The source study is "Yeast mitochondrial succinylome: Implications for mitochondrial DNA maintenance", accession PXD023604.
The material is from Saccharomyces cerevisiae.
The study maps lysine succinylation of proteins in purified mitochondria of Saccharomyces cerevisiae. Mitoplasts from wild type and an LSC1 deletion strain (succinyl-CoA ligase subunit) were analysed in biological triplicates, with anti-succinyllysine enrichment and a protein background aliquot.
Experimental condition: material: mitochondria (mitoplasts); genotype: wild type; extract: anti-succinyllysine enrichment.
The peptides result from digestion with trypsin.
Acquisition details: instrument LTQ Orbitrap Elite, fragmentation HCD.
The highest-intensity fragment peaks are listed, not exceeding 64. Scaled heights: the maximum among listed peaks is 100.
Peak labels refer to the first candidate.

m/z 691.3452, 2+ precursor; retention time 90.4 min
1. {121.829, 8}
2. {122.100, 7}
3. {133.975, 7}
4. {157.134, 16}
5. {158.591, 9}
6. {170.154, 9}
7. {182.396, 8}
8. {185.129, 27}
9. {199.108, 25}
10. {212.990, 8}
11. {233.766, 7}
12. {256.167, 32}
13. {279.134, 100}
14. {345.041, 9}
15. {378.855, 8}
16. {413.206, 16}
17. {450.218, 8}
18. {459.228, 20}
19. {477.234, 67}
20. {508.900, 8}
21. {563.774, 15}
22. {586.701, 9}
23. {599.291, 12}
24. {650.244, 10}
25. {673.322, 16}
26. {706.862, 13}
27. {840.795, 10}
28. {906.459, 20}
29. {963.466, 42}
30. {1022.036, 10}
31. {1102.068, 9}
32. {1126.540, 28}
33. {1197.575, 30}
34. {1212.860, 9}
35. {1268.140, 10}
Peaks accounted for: 906.459 y7, 963.466 y8, 1126.540 y9, 563.774 y9++, 1197.575 y10, 599.291 y10++, 185.129 b2, 256.167 b3, 157.134 a2
Suggested sequence: ALAYGLEKSDSK[Succinyl]
Reliability: 35%